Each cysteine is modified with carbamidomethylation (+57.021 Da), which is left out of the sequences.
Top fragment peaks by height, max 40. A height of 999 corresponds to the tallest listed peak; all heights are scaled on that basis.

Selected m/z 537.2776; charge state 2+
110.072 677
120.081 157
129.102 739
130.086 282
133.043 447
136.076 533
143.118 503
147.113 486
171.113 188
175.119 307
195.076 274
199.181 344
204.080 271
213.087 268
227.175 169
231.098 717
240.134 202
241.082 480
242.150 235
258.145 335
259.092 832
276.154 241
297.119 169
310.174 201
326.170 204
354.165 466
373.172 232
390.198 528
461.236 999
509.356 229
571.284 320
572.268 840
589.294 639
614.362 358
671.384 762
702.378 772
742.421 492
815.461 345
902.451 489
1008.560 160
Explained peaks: 147.113 (y1), 276.154 (y2), 390.198 (y3), 461.236 (y4), 589.294 (y5), 702.378 (y6), 815.461 (y7), 259.092 (b2), 129.102 (y1-H2O), 130.086 (y1-NH3), 258.145 (y2-H2O), 373.172 (y3-NH3), 571.284 (y5-H2O), 572.268 (y5-NH3), 241.082 (b2-H2O), 354.165 (b3-H2O), 231.098 (a2), 199.181 (LL-CO internal), 227.175 (LL internal), 242.150 (LQ internal)
Best match: EELLQANEK (0.99)
Modifications: none
Chemical formula: C45H76N12O18
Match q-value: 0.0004
Source protein: Enoyl-CoA delta isomerase 2 (LOC118281745, A0A9R0DKF5)
Taxon: Spodoptera frugiperda
Observed mass: 1072.541 Da
Order not fixed by the main ion series: none

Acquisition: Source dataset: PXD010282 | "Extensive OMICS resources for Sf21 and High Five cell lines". Species in the dataset: Spodoptera frugiperda and Trichoplusia ni. Conditions of this sample: strain: Sf21; material: cells; extract: tryptic peptides, high pH reversed-phase prefractionated; method: MaxQuant Andromeda peak list, HCD FTMS. Protease for the digest: trypsin. Fragment m/z values are singly charged equivalents where a charge could be assigned, and as recorded otherwise.